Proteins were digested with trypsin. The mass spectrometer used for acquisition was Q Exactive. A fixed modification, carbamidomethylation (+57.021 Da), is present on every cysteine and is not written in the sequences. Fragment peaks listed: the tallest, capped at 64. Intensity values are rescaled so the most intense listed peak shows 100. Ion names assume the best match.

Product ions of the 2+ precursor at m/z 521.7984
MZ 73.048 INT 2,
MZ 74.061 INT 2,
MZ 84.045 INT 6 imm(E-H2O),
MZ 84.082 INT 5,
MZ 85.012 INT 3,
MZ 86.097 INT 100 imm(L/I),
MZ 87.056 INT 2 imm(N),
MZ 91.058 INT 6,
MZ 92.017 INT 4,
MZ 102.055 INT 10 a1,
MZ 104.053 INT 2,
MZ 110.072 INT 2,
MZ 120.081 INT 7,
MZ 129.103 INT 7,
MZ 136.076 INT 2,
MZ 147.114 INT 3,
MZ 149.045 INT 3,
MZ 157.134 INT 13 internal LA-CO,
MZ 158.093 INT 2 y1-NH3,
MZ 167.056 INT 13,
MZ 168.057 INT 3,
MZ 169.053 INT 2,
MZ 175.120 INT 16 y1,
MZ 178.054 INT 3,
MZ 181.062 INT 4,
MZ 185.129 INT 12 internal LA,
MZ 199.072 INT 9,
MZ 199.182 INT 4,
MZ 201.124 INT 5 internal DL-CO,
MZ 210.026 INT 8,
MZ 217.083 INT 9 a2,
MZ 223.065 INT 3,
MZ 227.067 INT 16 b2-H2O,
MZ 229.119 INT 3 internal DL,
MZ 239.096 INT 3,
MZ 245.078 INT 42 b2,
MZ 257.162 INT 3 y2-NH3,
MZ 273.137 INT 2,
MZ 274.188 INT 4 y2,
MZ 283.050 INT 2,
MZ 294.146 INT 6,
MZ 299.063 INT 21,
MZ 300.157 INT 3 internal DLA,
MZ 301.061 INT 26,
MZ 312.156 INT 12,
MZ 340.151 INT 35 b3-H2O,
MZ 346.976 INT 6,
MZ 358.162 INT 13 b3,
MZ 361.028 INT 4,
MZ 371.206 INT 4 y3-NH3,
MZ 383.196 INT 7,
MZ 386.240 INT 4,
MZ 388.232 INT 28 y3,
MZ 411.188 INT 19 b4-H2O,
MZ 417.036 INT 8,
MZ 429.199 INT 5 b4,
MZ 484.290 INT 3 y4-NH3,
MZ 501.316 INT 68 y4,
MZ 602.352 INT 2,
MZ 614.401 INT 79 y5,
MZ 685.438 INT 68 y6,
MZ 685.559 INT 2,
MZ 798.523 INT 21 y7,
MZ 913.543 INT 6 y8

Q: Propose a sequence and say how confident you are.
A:
1) EDLALLNVR [99%]

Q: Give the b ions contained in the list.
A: b2, b3 and b4.